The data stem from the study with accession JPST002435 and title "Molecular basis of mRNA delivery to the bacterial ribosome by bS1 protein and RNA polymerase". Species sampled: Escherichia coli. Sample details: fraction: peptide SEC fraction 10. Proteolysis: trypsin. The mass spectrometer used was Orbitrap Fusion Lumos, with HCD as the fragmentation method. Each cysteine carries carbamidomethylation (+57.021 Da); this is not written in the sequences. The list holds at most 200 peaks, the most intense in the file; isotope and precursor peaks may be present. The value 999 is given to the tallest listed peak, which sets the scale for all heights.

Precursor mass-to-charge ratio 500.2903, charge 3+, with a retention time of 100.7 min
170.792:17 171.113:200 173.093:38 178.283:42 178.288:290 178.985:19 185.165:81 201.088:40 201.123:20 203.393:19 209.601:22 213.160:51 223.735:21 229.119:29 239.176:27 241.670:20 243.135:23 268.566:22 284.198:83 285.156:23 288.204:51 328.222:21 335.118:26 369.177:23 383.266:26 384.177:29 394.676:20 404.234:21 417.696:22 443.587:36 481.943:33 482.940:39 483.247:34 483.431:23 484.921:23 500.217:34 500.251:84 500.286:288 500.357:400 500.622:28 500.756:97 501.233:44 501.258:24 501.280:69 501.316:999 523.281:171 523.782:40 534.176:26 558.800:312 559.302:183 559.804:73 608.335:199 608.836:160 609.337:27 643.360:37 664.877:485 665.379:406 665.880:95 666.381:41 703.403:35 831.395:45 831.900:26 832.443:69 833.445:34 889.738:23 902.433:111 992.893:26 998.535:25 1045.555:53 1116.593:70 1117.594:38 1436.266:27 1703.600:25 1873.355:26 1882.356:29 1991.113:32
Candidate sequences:
  AVLVAGGVEAEKLDK (very likely)
Formula: C66H115N17O22
Monoisotopic mass: 1497.8403 Da
Precursor mass error: +5.9 ppm
Intensity explained: 53%
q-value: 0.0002
Source protein: DNA-directed RNA polymerase subunit beta (rpoB, P0A8V4)
Protein positions: 977-991
What each peak is: 664.877: y13 2+, 665.379: y13 2+ isotope, 558.800: y11 2+, 500.286: parent 3+, 171.113: b2, 608.335: y12 2+, 559.302: y11 2+ isotope, 523.281: y10 2+, 608.836: y12 2+ isotope, 665.880: y13 2+ 2nd isotope, 284.198: b3, 185.165: int(VL-CO), 559.804: y11 2+ 2nd isotope, 1116.593: y11, 832.443: y7, 1045.555: y10, 213.160: int(VL), 666.381: y13 2+ 3rd isotope, 523.782: y10 2+ isotope, 201.088: int(EA), 1117.594: y11 isotope, 173.093: int(EA-CO), 443.587: y13 3+, 703.403: y6, 833.445: y7 isotope, 229.119: int(VE), 500.622: parent 3+ isotope, 609.337: y12 2+ 2nd isotope, 383.266: b4, 285.156: int(VAGG), 201.123: int(VE-CO)